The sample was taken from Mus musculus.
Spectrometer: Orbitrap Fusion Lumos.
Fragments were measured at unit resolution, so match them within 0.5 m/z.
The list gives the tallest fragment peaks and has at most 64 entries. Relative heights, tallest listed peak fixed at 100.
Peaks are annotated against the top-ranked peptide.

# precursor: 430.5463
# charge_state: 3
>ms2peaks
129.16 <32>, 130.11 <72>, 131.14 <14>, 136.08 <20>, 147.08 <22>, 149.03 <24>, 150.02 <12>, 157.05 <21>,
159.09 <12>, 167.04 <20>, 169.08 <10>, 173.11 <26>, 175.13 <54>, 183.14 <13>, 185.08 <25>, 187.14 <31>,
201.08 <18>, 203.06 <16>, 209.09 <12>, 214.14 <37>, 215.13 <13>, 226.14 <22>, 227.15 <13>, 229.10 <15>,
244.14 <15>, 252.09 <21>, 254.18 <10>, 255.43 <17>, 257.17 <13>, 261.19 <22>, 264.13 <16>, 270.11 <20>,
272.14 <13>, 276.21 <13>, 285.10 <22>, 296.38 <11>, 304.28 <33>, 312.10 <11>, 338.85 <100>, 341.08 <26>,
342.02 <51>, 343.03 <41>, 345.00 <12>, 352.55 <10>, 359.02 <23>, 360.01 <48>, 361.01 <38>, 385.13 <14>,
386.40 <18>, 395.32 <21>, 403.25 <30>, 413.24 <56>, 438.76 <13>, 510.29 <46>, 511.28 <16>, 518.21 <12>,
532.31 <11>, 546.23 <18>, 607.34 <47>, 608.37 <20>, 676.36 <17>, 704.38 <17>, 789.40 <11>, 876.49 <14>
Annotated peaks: y6-H3PO4²⁺ at 338.85 | y3 at 413.24 | y1 at 175.13 | b6²⁺ or b7-H3PO4²⁺ at 342.02 | y5 at 607.34 | y4 at 510.29 | y5²⁺ at 304.28 | b4 at 403.25 | b2-H2O at 185.08 | y7-H3PO4²⁺ or y3-H2O at 395.32 | y5 M+1 at 608.37 | y6-H3PO4 at 676.36 | b2 at 203.06 | y4 M+1 at 511.28 | y8-H3PO4 at 876.49 | y2 at 276.21 | y7-H3PO4 at 789.40
Peptide call: TTLSLS(ph)PPHTR [98%]
PTMs: phosphorylation on S6; Molecular formula: C52H89N16O20P; Precursor mass error: -0.5 ppm; Intensity explained: 38%; Backbone bonds with an ion: 7 of 10; From protein: DNA polymerase lambda (Poll, Q9QXE2); Residues: 162-172